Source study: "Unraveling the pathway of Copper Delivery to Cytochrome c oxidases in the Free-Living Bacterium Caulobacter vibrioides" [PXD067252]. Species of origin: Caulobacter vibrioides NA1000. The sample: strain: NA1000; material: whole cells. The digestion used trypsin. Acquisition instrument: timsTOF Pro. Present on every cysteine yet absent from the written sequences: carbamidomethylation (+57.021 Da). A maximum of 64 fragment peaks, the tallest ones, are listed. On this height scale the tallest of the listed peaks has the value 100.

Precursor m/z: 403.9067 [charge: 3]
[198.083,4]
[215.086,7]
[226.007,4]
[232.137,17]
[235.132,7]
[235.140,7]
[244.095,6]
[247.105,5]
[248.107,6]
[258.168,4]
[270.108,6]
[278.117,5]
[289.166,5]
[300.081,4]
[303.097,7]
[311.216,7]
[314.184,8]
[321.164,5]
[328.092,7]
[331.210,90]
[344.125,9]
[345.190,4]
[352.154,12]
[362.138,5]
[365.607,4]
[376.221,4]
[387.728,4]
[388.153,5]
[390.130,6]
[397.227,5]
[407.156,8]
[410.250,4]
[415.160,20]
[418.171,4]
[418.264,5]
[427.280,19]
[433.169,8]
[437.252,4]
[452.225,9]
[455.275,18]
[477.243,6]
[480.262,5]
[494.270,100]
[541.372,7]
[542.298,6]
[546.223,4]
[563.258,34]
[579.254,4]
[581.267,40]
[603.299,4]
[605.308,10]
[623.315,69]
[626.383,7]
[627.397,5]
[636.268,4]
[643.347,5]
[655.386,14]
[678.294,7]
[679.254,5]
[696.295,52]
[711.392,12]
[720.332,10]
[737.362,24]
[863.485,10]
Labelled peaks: y4 418.264 | b4 455.275 | b6 655.386 | b8 863.485 | b7-H2O^2 387.728 | a4 427.280 | a6 627.397
Top hit: RQAVISHAVTK
Confidence: 90%
PTMs: none
Formula: C52H92N18O15
Precursor mass error: -0.6 ppm
Cleavages seen: 4 of 10
Source protein: Type I restriction-modification system specificity subunit (CCNA_00657, A0A0H3C7H7)
Neutral mass: 1208.698 Da
Residues whose order the peaks leave open: R1-V4, I5-S6, V9-K11
Another precursor seems to contribute: ANEYVGR (2+), giving y3 331.210 | y4 494.270 | y5 623.315 | y6 737.362